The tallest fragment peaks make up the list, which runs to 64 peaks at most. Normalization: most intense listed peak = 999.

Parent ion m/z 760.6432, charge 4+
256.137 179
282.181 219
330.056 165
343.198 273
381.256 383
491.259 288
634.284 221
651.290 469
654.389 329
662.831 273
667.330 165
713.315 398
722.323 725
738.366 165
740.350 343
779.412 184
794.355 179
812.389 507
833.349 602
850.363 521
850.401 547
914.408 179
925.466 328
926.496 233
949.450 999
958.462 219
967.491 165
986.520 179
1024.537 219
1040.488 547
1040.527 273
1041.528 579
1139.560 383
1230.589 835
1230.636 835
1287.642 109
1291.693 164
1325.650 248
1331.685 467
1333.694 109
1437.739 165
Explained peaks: 491.259 y4+, 651.290 y5+ +C(+57.02), 722.323 y6+ +A, 850.363 y7+ +Q, 949.450 y8+ +V, 1230.636 y11+ +PAI, 1331.685 y12+ +T, 713.315 b6+, 812.389 b7+ +V, 925.466 b8+ +L, 1040.488 b9+ +D, 1139.560 b10+ +V, 662.831 b12++ +QG, 1437.739 b13+ +I, 1325.650 b25++, 833.349 y7-NH3+, 794.355 b7-H2O+, 343.198 internal GIAT, 381.256 internal PAIV
Best match: (+57.02)-DKPEDAVLDVQGIATVTPAIVQAC(+57.02)TQDK, very weak
Precursor neutral mass: 3038.544 Da

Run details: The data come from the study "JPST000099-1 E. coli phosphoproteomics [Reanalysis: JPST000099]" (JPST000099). Sample: Escherichia coli. Recorded for this sample: extract: phosphopeptide enrichment. The sample was digested using trypsin. Instrument for these spectra: TripleTOF 5600.